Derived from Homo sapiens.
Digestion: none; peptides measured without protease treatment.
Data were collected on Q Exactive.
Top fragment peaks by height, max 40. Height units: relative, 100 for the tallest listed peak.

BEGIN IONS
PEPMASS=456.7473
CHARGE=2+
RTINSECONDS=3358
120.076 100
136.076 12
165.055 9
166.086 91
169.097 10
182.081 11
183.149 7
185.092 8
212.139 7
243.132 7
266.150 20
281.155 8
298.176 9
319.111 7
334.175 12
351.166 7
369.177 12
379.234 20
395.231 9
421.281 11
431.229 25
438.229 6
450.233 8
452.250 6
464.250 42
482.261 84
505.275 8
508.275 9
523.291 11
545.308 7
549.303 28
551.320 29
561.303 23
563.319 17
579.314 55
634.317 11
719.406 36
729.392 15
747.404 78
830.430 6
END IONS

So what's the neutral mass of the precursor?
It comes to 911.480 Da, via (m/z − 1.00728) × 2.

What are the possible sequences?
LPSPSPPAF
Reliability: 95%

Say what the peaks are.
y1 166.086; b5 482.261; b8 747.404; b6 579.314; b5-H2O 464.250; a8 719.406; a6 551.320; y4 431.229; b6-H2O 561.303; internal-PPA 266.150; b8-H2O 729.392; y3 334.175; internal-PSPS 369.177; internal-PA 169.097; b3 298.176; b4 395.231; internal-PSPPA 450.233; internal-PS 185.092; a2 183.149

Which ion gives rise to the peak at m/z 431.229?
The ion at m/z 431.229 is y4, corresponding to the last 4 residues (PPAF), charge 1+.

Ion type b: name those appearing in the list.
b3, b4, b5, b6 and b8.

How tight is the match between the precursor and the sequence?
theoretical_mz=456.7449; error=+5.2 ppm.

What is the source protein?
B-cell lymphoma 3 protein (BCL3, P20749), residues 423 to 431.